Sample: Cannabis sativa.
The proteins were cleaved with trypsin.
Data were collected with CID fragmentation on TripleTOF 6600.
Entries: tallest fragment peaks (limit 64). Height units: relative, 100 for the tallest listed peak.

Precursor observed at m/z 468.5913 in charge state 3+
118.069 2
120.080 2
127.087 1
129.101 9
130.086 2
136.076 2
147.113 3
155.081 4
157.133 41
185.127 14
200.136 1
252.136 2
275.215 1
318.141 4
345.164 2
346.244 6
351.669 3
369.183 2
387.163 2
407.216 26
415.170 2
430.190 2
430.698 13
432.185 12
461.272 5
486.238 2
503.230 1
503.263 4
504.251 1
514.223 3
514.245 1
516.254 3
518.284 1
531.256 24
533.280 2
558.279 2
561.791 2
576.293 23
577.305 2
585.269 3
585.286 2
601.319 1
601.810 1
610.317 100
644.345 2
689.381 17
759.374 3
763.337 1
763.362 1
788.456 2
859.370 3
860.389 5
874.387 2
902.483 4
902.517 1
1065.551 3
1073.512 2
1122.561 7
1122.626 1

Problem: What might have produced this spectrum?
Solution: AIPGYNVIDDAKK - 99%

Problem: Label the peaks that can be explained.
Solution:
| m/z | ion |
|---|---|
| 127.09 | PG-CO internal |
| 129.10 | y1-H2O+ |
| 130.09 | y1-NH3+ |
| 136.08 | imm Y |
| 147.11 | y1+ |
| 155.08 | PG internal |
| 157.13 | a2+ |
| 185.13 | b2+ |
| 318.14 | PGY internal |
| 346.24 | y3+ |
| 407.22 | y11+++ |
| 430.19 | DDAK internal |
| 432.19 | PGYN internal |
| 461.27 | y4+ |
| 531.26 | PGYNV internal |
| 533.28 | y9++ |
| 558.28 | y5-H2O+ |
| 561.79 | y10++ |
| 576.29 | y5+ |
| 601.32 | y11-H2O++ |
| 601.81 | y11-NH3++ |
| 610.32 | y11++ |
| 689.38 | y6+ |
| 788.46 | y7+ |
| 902.48 | y8+ |
| 1065.55 | y9+ |
| 1122.56 | y10+ |